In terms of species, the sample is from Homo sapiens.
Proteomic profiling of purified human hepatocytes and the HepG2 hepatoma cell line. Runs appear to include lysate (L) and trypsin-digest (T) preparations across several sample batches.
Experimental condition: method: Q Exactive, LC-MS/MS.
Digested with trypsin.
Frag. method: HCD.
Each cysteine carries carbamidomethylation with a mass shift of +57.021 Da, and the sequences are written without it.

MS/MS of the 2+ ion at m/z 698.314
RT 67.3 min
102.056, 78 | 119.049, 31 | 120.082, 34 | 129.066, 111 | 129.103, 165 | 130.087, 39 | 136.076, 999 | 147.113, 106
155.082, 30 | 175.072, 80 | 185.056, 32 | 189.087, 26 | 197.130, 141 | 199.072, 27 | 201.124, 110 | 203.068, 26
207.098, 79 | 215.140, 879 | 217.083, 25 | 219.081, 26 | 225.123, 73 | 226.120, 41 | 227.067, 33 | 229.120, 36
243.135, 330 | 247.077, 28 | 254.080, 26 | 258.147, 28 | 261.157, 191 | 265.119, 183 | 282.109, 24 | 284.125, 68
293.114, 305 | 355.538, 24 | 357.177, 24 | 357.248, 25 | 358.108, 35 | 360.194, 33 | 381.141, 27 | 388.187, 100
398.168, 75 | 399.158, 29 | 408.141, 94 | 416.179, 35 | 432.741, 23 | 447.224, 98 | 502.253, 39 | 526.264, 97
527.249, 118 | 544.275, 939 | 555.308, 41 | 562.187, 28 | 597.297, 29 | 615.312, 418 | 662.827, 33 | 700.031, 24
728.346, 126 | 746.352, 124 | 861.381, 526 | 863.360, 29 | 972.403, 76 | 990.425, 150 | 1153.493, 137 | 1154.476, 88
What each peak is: 102.056 -> a1, 129.103 -> y1-H2O, 130.087 -> y1-NH3, 136.076 -> imm Y, 147.113 -> y1, 155.082 -> int(PG), 215.140 -> a2, 219.081 -> int(N[Deamidated]M-CO), 225.123 -> b2-H2O, 226.120 -> int(APG), 243.135 -> b2, 247.077 -> int(N[Deamidated]M), 261.157 -> y2, 265.119 -> int(YE-CO), 284.125 -> int(PGE), 293.114 -> int(YE), 388.187 -> b3-H2O, 398.168 -> int(PGEN), 408.141 -> int(YEN[Deamidated]), 447.224 -> y4, 526.264 -> y5-H2O, 527.249 -> y5-NH3, 544.275 -> y5, 597.297 -> y6-H2O, 615.312 -> y6, 728.346 -> y7-H2O, 746.352 -> y7, 861.381 -> y8, 990.425 -> y9, 1153.493 -> y10
Peptide candidates:
* EIYEN[Deamidated]MAPGENK | 99%
Calculated monoisotopic mass: 1394.6024 Da; Bonds covered: 9 of 11; Organism: Homo sapiens; Measured neutral mass: 1394.613 Da